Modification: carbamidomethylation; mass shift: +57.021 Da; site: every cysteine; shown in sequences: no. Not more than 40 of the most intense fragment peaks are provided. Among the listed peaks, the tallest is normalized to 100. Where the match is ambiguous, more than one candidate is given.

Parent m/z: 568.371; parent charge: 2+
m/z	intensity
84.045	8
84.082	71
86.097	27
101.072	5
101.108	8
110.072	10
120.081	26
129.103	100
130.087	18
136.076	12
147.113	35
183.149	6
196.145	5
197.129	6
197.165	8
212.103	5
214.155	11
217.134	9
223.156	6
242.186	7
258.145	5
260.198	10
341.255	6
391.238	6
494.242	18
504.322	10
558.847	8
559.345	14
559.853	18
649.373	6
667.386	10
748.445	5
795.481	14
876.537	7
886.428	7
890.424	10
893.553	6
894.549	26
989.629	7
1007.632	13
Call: KLVKYLMLK (prob. 0.80) or KLVKYLMIK (prob. 0.20)
Mass alone cannot separate the I and L versions.
What each peak is (first sequence):
y1-H2O 129.10
immonium K-NH3 84.08
y1 147.11
immonium L/I 86.10
y7 894.55
y1-NH3 130.09
prec-NH3++ 559.85
y6 795.48
y8 1007.63
immonium Y 136.08
y2 260.20
y4 504.32
y5 667.39
a1 101.11
b7 876.54
b8 989.63
b2 242.19
b3 341.26
y3 391.24

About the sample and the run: Species: Homo sapiens. Sample details: material: glioblastoma cell line cells. The technique used to fragment the peptides was HCD.